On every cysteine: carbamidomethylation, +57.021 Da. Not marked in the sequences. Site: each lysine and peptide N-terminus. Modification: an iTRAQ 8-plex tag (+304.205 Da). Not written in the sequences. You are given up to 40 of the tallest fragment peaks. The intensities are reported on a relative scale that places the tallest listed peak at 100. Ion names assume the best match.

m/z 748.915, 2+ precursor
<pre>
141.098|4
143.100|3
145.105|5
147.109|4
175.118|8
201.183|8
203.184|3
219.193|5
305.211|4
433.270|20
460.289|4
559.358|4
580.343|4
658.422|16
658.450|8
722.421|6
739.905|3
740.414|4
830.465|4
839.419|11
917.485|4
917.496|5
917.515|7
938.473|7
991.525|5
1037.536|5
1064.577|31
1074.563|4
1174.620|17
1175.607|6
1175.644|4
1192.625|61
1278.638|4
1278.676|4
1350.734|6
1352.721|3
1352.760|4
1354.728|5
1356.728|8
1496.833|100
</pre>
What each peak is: 175.118 is y1 +R; 460.289 is y4 +LTA; 559.358 is y5 +V; 658.422 is y6 +V; 830.465 is y8 +GD; 917.496 is y9 +S; 1064.577 is y10 +F; 433.270 is b1 +Q; 580.343 is b2 +F; 839.419 is b5 +SGD; 938.473 is b6 +V; 1037.536 is b7 +V; 739.905 is prec-H2O^2+; 740.414 is prec-NH3^2+; 1496.833 is prec; 305.211 is cleaved tag
Potential peptides:
* QFSGDVVLTAR [90%]
Theoretical neutral mass: 1495.8301 Da
Share of listed intensity explained: 55%
Bonds covered: 7 of 10
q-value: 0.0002
Observed mass: 1495.815 Da

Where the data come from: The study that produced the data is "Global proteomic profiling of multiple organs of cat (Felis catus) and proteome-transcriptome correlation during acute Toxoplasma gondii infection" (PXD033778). Derived from Felis catus. Experimental condition: time: 7 days post-infection. Proteolysis was carried out with trypsin. Measured on TripleTOF 5600.